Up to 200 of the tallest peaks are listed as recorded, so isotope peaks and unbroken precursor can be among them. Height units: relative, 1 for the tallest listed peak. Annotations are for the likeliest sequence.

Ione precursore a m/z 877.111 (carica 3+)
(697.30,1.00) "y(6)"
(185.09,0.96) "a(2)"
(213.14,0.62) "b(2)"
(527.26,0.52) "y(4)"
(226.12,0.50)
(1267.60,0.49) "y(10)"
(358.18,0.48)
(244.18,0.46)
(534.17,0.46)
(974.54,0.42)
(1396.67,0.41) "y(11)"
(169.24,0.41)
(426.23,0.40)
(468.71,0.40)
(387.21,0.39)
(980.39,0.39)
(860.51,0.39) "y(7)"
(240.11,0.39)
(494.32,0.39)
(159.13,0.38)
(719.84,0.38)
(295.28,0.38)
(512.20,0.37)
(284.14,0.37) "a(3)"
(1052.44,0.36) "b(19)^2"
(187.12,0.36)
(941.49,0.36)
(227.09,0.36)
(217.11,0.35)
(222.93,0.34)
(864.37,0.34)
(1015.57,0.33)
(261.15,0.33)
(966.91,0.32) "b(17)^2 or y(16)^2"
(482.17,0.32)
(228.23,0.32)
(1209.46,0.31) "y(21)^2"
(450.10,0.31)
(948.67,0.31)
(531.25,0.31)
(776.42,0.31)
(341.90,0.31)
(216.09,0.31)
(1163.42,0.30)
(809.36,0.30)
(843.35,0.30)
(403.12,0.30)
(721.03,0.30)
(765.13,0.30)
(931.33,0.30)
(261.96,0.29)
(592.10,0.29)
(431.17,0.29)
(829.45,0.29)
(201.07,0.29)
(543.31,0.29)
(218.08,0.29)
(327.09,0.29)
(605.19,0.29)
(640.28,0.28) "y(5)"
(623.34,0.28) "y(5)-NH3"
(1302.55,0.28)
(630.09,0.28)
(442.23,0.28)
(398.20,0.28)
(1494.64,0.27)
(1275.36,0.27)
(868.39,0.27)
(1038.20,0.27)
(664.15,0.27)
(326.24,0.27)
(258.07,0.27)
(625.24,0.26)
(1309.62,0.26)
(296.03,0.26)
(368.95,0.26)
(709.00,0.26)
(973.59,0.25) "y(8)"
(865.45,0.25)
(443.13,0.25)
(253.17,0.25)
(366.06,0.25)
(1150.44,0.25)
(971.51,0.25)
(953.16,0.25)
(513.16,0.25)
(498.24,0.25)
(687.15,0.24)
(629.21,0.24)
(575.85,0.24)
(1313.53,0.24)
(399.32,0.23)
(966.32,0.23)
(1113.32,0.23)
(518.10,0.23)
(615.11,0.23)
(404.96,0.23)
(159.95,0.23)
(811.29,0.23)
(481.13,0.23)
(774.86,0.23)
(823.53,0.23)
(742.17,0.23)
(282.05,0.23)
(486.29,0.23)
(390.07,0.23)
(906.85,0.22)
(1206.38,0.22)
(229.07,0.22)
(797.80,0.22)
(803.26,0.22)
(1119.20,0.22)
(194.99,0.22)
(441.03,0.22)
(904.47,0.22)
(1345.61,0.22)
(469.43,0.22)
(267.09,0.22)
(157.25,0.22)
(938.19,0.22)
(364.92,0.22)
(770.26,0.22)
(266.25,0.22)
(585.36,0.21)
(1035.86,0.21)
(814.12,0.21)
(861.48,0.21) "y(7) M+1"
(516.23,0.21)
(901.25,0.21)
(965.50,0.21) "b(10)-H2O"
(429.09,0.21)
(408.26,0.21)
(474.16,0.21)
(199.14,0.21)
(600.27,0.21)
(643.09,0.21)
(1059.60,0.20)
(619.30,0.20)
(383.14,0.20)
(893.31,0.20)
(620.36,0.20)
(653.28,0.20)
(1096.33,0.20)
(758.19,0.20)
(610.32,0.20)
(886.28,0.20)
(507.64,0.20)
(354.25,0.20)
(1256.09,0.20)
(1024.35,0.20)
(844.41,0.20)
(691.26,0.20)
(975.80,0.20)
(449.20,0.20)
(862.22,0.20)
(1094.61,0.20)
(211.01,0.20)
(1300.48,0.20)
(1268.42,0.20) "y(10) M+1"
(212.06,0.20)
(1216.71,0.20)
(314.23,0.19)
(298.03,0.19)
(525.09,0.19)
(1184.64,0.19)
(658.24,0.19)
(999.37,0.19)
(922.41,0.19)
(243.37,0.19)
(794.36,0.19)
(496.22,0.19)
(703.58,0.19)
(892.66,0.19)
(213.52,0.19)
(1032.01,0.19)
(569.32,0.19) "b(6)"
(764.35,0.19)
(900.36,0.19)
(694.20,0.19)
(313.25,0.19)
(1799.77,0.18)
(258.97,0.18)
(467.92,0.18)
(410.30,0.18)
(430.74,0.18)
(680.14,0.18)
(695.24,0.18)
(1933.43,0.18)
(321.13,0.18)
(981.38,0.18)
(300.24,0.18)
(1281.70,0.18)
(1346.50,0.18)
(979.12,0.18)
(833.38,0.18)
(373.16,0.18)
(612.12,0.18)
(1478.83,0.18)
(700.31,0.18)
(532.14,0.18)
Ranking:
* VLVSGLEPSTSYEFFLYGLH[+57.0215]EGK	20%
* VLVSGLEPSTSYEFFLYGLHEGK[+57.0215]	10%
* VLVSGLEPSTSYEFFLYGLHE[+57.0215]GK	5%
Neutral mass: 2628.311 Da

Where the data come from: Peptides were produced with trypsin as the protease. Precursor fragmentation: HCD. Fragment m/z values are accurate only to about 0.5.